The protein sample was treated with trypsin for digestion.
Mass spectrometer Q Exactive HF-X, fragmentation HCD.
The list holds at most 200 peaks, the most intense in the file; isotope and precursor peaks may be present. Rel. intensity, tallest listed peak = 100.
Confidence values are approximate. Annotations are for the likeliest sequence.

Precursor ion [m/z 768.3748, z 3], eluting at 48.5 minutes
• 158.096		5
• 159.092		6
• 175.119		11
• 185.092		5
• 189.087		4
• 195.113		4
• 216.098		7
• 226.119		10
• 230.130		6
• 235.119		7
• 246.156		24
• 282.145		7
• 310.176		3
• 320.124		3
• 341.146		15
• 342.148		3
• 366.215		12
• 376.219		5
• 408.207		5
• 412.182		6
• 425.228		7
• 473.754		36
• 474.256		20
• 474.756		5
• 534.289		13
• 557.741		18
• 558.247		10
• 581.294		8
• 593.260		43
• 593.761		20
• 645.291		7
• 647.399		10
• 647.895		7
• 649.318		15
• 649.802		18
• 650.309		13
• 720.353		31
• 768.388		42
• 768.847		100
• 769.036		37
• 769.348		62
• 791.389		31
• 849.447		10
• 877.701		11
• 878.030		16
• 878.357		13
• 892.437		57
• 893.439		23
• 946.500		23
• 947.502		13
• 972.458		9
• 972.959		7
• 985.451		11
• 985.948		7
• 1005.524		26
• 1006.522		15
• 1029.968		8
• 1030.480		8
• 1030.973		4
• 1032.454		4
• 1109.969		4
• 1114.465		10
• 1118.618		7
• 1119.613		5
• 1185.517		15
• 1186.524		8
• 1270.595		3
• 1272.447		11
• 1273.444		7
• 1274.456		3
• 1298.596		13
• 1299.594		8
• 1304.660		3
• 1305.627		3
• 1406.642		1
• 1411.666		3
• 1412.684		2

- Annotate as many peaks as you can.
  376.219: y3 +QTK, 534.289: y5 +SA, 649.318: y6 +D, 720.353: y7 +A, 791.389: y8 +A, 892.437: y9 +T, 1005.524: y10 +L, 1304.660: y13 +DAL, 645.291: b6, 557.741: b10²⁺, 1185.517: b11 +A, 593.260: b11²⁺, 1298.596: b12 +L, 649.802: b12²⁺, 189.087: a2, 1270.595: a12, 216.098: SQ internal, 226.119: PQ internal, 341.146: PQD internal, 412.182: PQDA internal, 342.148: PQD internal+i, 558.247: b10²⁺+i, 593.761: b11²⁺+i, 650.309: b12²⁺+i, 893.439: y9+i, 1006.522: y10+i, 1186.524: b11+i, 1299.594: b12+i

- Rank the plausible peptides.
  SEGRSQEPQDALLTAADSAQTK
Assignment confidence: 0.99